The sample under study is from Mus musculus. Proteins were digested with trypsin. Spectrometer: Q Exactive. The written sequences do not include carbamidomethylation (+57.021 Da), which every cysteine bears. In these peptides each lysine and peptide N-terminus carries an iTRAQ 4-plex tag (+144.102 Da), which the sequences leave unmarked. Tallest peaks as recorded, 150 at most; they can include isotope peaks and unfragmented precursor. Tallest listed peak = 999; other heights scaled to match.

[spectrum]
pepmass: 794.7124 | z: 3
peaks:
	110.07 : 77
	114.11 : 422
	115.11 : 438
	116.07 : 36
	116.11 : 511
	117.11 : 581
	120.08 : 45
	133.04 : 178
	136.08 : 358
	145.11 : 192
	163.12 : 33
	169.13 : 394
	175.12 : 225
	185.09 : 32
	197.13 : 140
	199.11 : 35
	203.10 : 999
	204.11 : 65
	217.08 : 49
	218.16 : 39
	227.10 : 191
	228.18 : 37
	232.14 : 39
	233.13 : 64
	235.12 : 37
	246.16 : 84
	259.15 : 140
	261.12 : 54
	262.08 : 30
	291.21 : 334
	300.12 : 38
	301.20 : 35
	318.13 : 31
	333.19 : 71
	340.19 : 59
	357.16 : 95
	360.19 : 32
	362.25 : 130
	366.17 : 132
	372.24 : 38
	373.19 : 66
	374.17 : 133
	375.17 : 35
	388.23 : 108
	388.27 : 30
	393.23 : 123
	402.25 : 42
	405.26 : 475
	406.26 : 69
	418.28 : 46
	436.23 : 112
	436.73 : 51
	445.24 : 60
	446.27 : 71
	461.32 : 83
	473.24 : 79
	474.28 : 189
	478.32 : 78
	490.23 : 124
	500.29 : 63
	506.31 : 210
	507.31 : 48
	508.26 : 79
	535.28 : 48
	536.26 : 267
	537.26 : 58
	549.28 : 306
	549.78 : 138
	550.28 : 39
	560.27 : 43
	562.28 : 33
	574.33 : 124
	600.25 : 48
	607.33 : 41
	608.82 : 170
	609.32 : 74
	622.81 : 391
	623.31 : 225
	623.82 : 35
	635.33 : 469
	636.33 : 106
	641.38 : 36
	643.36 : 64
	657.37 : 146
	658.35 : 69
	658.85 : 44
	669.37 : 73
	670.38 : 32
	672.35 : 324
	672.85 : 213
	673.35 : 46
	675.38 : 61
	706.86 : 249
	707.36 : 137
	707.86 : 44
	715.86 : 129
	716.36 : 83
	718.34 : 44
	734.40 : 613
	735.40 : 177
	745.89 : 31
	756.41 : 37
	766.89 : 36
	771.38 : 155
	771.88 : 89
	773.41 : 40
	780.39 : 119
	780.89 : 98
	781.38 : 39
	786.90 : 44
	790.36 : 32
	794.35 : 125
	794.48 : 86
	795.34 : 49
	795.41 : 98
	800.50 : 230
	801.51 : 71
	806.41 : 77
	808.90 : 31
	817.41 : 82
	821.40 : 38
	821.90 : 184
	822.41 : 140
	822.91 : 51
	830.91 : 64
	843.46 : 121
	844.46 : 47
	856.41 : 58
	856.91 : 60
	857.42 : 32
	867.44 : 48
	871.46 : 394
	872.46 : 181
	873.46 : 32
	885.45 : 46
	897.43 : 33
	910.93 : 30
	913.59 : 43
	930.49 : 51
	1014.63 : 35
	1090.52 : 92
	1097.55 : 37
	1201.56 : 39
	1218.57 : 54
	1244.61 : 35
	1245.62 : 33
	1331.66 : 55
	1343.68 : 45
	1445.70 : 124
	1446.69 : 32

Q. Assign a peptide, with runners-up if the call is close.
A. NNYVVHPEFVSETCPVYPS
Estimated probability: 0.99

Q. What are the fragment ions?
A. 203.10 y_2, 734.40 b_5, 117.11 reporter ion, 116.11 reporter ion, 635.33 b_4, 115.11 reporter ion, 114.11 reporter ion, 169.13 int. PV-CO, 871.46 b_6, 622.81 b_9 2+, 136.08 Imm-Y, 672.35 b_10 2+, 549.28 b_8 2+, 536.26 b_3, 706.86 b_11-H2O 2+, 623.31 b_9 2+ 13C, 672.85 b_10 2+ 13C, 145.11 cleaved tag, 227.10 int. PE, 821.90 b_13-H2O 2+, 872.46 b_6 13C, 133.04 Imm-C(cam), 735.40 b_5 13C, 771.38 b_12-H2O 2+, 259.15 b_1, 197.13 int. PV, 822.41 b_13-H2O 2+ 13C, 549.78 b_8 2+ 13C, 707.36 b_11-H2O 2+ 13C, 374.17 int. PEF, 366.17 y_3, 715.86 b_11 2+, 843.46 a_6, 780.39 b_12 2+, 436.23 b_6 2+, 636.33 b_4 13C, 780.89 b_12 2+ 13C, 357.16 int. CPV, 1090.52 b_17 2+, 771.88 b_12-H2O 2+ 13C, 716.36 b_11 2+ 13C, 508.26 a_3, 473.24 int. PEFV, 110.07 Imm-H, 373.19 b_2, 204.11 y_2 13C, 233.13 int. YP-CO, 830.91 b_13 2+, 537.26 b_3 13C, 261.12 int. YP, 822.91 b_13-H2O 2+ 13C2, 436.73 b_6 2+ 13C, 217.08 int. SE, 844.46 a_6 13C, 673.35 b_10 2+ 13C2, 1343.68 b_10, 120.08 Imm-F, 707.86 b_11-H2O 2+ 13C2, 560.27 int. PEFVS, 607.33 a_4, 781.38 b_12 2+ 13C2, 550.28 b_8 2+ 13C2, 300.12 int. SET-H2O, 235.12 int. HP, 1097.55 b_8, 375.17 int. PEF 13C, 1244.61 b_9, 623.82 b_9 2+ 13C2, 199.11 int. PE-CO, 562.28 y_5, 1245.62 b_9 13C, 873.46 b_6 13C2, 360.19 int. PVY, 185.09 y_2-H2O, 318.13 int. SET, 910.93 b_14 2+, 262.08 int. TC

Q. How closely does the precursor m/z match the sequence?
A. Theory gives m/z 794.7113; the error is then +1.4 ppm.

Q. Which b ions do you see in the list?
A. b1, b2, b3, b4, b5, b6, b8, b9, b10, b11, b12, b13, b14 and b17.